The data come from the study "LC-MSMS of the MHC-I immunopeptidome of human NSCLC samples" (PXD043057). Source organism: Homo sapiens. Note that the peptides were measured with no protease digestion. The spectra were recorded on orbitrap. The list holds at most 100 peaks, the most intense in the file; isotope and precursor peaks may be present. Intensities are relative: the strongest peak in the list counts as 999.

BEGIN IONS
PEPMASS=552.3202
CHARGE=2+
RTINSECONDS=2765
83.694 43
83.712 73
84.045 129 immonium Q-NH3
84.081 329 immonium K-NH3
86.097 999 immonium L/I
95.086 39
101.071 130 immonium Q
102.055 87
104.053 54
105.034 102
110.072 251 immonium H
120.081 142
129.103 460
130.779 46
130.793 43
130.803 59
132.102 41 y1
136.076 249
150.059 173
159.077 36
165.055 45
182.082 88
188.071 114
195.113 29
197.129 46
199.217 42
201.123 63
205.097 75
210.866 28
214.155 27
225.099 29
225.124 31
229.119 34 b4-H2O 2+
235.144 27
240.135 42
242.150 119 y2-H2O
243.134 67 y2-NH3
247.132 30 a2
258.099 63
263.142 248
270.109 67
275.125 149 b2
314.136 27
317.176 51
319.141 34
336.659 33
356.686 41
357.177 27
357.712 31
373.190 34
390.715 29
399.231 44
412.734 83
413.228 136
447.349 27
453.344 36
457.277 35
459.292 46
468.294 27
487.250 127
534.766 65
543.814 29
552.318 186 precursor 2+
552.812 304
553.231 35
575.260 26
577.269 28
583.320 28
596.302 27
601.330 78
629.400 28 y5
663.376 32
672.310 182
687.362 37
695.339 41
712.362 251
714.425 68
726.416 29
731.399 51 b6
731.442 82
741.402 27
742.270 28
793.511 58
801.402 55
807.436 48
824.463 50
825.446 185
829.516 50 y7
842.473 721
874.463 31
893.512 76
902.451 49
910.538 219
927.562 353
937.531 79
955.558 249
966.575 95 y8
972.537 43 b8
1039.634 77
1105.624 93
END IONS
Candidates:
- HHSIKQLQL (confidence 98%)
Calculated mass: 1102.6247 Da
Matched intensity: 27%
Taxon: Homo sapiens
Neutral mass: 1102.626 Da
Order not shown by the fragments: S3-I4, K5-Q6, L7-Q8